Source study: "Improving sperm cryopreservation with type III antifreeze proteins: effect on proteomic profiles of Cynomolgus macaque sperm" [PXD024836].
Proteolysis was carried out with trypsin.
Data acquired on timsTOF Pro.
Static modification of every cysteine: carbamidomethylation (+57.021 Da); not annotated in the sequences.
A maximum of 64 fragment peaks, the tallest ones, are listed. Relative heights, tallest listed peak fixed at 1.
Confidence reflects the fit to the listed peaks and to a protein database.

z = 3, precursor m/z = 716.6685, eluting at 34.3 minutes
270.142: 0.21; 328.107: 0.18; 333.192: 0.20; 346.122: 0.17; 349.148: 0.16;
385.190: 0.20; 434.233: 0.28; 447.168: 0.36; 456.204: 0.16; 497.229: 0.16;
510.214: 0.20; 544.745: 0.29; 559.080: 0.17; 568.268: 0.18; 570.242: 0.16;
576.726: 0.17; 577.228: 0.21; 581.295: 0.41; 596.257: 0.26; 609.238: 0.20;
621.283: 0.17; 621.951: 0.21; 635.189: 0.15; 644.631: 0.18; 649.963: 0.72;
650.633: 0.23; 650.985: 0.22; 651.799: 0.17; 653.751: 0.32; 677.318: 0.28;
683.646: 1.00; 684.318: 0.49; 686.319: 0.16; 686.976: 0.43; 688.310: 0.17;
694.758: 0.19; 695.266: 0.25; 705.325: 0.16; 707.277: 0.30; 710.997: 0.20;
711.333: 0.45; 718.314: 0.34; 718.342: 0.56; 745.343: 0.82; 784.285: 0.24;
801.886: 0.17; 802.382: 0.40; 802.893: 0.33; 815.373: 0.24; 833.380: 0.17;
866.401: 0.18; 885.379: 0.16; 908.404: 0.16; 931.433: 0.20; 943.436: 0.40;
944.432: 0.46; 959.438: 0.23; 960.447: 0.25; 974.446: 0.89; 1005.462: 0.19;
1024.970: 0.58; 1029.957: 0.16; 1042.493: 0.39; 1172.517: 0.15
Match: VTSEELHYFVQN[Ammonia-loss]HFTSAR (0.65); else VTSEELHYFVQ[Ammonia-loss]NHFTSAR (0.10)
Matched peaks, taking the likeliest candidate: b3-H2O (270.142) | y3 (333.192) | internal SEE (346.122) | y4 (434.233) | internal TSEE (447.168) | b9-H2O^2 (544.745) | y5 (581.295) | y16^3 (649.963) | y17^3 (683.646) | p-NH3^3 (710.997) | p-NH3^3 iso1 (711.333) | y12^2 (745.343) | y13^2 (801.886) | y7 (815.373) | y14^2 (866.401) | b15^2 (908.404) | y8 (943.436) | y8 iso1 (944.432) | b8 (959.438) | b8 iso1 (960.447) | y16^2 (974.446) | y17^2 (1024.970) | y9 (1042.493) | y10-NH3 (1172.517)